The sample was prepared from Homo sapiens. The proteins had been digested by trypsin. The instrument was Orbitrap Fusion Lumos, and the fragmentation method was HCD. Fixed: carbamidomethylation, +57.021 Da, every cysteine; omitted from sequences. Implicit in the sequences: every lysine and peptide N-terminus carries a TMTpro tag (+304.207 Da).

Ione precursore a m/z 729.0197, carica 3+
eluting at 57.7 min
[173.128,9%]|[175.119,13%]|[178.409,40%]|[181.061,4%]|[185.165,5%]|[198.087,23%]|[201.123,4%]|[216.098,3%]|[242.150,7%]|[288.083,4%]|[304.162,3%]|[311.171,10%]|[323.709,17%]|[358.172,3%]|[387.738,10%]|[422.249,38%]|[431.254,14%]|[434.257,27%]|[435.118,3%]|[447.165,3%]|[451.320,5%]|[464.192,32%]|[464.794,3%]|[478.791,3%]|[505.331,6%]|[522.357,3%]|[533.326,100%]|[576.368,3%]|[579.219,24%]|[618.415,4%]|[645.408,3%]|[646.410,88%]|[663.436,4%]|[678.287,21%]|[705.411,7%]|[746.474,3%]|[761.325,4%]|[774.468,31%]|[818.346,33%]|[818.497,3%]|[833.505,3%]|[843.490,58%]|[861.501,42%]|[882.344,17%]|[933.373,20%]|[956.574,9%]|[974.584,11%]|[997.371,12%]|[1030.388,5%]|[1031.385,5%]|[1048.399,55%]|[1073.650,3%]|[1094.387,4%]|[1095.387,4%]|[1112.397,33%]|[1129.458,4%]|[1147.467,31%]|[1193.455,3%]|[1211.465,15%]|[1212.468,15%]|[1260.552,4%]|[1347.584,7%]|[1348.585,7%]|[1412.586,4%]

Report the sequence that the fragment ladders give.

The neutral mass calculated from the precursor m/z 729.0197 and charge 3+ is 2184.037 Da.

For the y series, read from the C-terminus and start from water plus a proton (19.018):
y1 175.119: +156.101 = R
y2 304.162: +129.043 = E
y3 464.192: +160.030 = C(+57.02)
y4 579.219: +115.027 = D
y5 678.287: +99.068 = V
y7 882.344: +204.057 = possibly G + M(+15.99) (order not shown)
y8 997.371: +115.027 = D
y9 1112.397: +115.026 = D
y10 1211.465: +99.068 = V
End of the y ladder to MH+: 973.58 = residues not identified by this step

The b series is read from the N-terminus and starts from a proton (1.007):
b1 434.257: +433.250 = E with the terminal +304.21
b2 533.326: +99.069 = V
b3 646.410: +113.084 = L/I
b4 774.468: +128.058 = Q
b5 861.501: +87.033 = S
b6 974.584: +113.083 = L/I
b7 1073.650: +99.066 = V

Result: EVLQSLVDD(204.057 Da)VDCER, incomplete where a mass is shown. Leu and Ile weigh the same, so both are written L.

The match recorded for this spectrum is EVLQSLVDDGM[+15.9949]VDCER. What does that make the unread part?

Gap 204.057 -> GM[+15.9949] (204.057)
Whole peptide: calculated 2184.036 Da, measured 2184.037.

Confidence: 0.99
Peak annotations:
* 175.119 = y1
* 304.162 = y2
* 464.192 = y3
* 579.219 = y4
* 678.287 = y5
* 882.344 = y7
* 997.371 = y8
* 1112.397 = y9
* 1211.465 = y10
* 434.257 = b1
* 533.326 = b2
* 646.410 = b3
* 774.468 = b4
* 861.501 = b5
* 974.584 = b6
* 1073.650 = b7
* 447.165 = y3-NH3
* 933.373 = y8-CH4SO
* 1048.399 = y9-CH4SO
* 1094.387 = y9-H2O
* 1147.467 = y10-CH4SO
* 1193.455 = y10-H2O
* 1260.552 = y11-CH4SO
* 1347.584 = y12-CH4SO
* 761.325 = y13-H2O²⁺
* 818.346 = y14-NH3²⁺
* 843.490 = b5-H2O
* 956.574 = b6-H2O
* 505.331 = a2
* 618.415 = a3
* 746.474 = a4
* 833.505 = a5
* 173.128 = SL-CO internal
* 198.087 = QS-H2O internal
* 201.123 = SL internal
* 216.098 = QS internal
* 242.150 = LQ internal
* 288.083 = DDG internal
* 435.118 = DDGM[+15.9949] internal
* 1095.387 = y9-H2O isotope
* 1212.468 = y10 isotope
* 1348.585 = y12-CH4SO isotope